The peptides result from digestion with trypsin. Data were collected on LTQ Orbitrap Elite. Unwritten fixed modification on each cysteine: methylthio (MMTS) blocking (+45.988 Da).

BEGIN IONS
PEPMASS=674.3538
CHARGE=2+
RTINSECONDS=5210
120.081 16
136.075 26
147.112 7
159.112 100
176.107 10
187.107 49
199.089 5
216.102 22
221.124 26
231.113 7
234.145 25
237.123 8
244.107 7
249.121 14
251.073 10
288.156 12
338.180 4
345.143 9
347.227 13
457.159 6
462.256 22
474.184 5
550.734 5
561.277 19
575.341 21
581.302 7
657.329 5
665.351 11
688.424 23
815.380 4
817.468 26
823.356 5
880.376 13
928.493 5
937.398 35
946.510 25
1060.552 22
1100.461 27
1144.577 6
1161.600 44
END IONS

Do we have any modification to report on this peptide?
The answer is no.

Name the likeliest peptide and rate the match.
- SVTNEELLDISK - 99%

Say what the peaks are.
  147.112 y1
  234.145 y2
  347.227 y3
  462.256 y4
  575.341 y5
  688.424 y6
  817.468 y7
  946.510 y8
  1060.552 y9
  1161.600 y10
  581.302 y10^2+
  187.107 b2
  288.156 b3
  928.493 y8-H2O
  1144.577 y10-NH3
  159.112 a2
  665.351 parent-H2O^2+
  345.143 internal TNE
  474.184 internal TNEE

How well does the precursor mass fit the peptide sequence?
Taking 674.3537 as the calculated m/z, the error equals +0.1 ppm.

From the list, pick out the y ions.
y1, y2, y3, y4, y5, y6, y7, y8, y9 and y10.

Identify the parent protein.
Endoribonuclease (HPBE_LOCUS12292, A0A183FVF8), residues 24 to 35.